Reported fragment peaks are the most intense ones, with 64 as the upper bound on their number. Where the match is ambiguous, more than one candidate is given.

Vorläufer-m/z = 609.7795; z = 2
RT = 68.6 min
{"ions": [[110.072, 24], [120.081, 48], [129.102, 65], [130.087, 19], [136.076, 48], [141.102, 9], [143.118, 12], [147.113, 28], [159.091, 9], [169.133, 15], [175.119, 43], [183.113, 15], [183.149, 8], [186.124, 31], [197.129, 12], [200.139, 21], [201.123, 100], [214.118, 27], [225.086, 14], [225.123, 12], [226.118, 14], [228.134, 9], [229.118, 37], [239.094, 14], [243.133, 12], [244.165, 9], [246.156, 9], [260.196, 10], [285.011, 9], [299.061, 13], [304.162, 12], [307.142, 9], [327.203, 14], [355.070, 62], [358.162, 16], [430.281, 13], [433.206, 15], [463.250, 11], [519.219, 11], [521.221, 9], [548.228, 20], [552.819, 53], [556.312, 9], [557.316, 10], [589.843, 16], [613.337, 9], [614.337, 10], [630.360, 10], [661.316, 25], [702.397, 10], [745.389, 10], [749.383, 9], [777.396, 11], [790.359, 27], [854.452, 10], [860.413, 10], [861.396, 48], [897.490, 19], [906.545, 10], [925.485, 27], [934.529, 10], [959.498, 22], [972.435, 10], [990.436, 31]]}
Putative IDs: {"DLEAELDEER": "99%"}
Modified residues: none | Calculated monoisotopic mass: 1217.5412 Da | Mass error: +2.7 ppm | Matched intensity: 30% | Bonds covered: 8 of 9 | Source protein: Myosin heavy chain, non-muscle (GEV33_013563, A0A8J6LDN7) | Neutral mass: 1217.544 Da | Stretches of unproven order: D1-L2
Fragment annotation: a2+ at 201.123; y7+ at 861.396; y1+ at 175.119; b2+ at 229.118; y8+ at 990.436; y6+ at 790.359; y5+ at 661.316; y4+ at 548.228; b3+ at 358.162; y3+ at 433.206; y2+ at 304.162; y8-H2O+ at 972.435

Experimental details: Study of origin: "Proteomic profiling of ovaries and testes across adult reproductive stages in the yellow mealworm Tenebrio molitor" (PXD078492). Sample organism: Tenebrio molitor. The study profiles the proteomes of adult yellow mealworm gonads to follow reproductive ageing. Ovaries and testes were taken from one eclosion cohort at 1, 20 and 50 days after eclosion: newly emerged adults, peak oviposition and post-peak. Protease: trypsin. The instrument in this experiment was Q Exactive HF; ions were fragmented by HCD.